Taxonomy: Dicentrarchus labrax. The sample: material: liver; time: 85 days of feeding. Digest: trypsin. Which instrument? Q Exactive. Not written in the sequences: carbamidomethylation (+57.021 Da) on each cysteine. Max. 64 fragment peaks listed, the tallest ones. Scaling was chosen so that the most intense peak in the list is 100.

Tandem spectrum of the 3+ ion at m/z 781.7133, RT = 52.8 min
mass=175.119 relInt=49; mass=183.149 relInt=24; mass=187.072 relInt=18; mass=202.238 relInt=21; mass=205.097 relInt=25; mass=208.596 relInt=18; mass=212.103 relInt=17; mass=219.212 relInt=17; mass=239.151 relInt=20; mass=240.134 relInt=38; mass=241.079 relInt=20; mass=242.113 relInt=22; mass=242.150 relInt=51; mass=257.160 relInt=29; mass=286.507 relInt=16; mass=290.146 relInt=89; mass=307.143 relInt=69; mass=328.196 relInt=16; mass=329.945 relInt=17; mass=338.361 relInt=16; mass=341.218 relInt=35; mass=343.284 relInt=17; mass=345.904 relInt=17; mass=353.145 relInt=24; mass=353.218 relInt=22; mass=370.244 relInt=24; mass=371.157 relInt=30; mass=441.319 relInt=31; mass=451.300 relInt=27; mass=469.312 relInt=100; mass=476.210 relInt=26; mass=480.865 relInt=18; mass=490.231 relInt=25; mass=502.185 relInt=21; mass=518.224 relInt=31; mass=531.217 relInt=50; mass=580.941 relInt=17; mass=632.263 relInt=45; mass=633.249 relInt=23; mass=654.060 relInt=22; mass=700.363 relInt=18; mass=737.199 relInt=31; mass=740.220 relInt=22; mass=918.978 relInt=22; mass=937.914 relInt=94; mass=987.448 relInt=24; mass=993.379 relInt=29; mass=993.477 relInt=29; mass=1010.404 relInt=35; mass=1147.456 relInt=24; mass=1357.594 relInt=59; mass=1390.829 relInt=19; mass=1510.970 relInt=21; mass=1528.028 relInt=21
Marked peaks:
* 469.312 = b4
* 937.914 = y16²⁺
* 307.143 = y2
* 1357.594 = y11
* 240.134 = b2-NH3
* 341.218 = internal QLV
* 1010.404 = y8
* 441.319 = a4
* 518.224 = internal PGSEF
* 371.157 = internal PGSE
* 993.379 = y8-NH3
* 257.160 = b2
* 451.300 = b4-H2O
* 987.448 = y17²⁺
* 1147.456 = y9
* 370.244 = b3
* 242.113 = internal PGS
* 353.218 = b3-NH3
* 239.151 = b2-H2O
Top hit: KQLVPGSEFPLHQENSNMCK (confidence 0.90)
Modifications: only the fixed ones; Protein match: Vitellogenin domain-containing protein (mttp, A0A8C4DHA7); Precursor neutral mass: 2342.118 Da